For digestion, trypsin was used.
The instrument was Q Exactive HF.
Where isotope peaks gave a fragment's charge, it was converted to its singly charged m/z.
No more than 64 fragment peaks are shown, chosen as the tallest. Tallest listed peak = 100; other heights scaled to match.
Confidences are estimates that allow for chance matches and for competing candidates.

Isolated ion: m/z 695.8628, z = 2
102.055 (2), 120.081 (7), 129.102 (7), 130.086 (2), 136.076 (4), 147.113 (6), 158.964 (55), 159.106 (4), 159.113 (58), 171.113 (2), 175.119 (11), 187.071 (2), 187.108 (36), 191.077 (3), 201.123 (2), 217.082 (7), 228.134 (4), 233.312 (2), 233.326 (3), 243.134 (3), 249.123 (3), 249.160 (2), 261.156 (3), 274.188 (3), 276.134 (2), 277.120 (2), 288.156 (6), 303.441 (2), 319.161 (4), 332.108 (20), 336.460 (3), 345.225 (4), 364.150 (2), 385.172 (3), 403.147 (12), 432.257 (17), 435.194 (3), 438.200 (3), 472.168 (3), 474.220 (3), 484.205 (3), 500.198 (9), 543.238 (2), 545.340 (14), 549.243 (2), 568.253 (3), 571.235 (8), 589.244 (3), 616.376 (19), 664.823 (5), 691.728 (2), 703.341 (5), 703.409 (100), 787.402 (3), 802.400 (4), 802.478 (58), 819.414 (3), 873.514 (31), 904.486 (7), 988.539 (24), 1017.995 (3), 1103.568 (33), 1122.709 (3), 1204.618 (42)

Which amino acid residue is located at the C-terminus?
Arginine [R].

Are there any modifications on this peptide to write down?
Negative.

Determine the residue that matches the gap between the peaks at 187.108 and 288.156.
Taking the difference yields 101.048, in agreement with threonine (T), residue mass 101.048.

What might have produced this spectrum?
SVTDDAVSALSAVR (firm)

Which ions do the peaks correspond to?
703.409 [y7] | 802.478 [y8] | 159.113 [a2] | 1204.618 [y12] | 187.108 [b2] | 1103.568 [y11] | 873.514 [y9] | 988.539 [y10] | 332.108 [int. TDD] | 616.376 [y6] | 432.257 [y4] | 545.340 [y5] | 403.147 [int. TDDA] | 175.119 [y1] | 500.198 [b5-H2O] | 571.235 [b6-H2O] | 217.082 [int. TD] | 288.156 [b3] | 345.225 [y3] | 589.244 [b6] | 274.188 [y2] | 385.172 [b4-H2O] | 201.123 [int. VT] | 187.071 [int. DA] | 171.113 [int. AV]

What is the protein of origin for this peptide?
Threonyl/alanyl tRNA synthetase SAD domain-containing protein (NCAV_0745, A0A2K5AQI7), residues 195 to 208.

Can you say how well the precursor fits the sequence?
With a calculated m/z of 695.8623, the error comes to +0.8 ppm.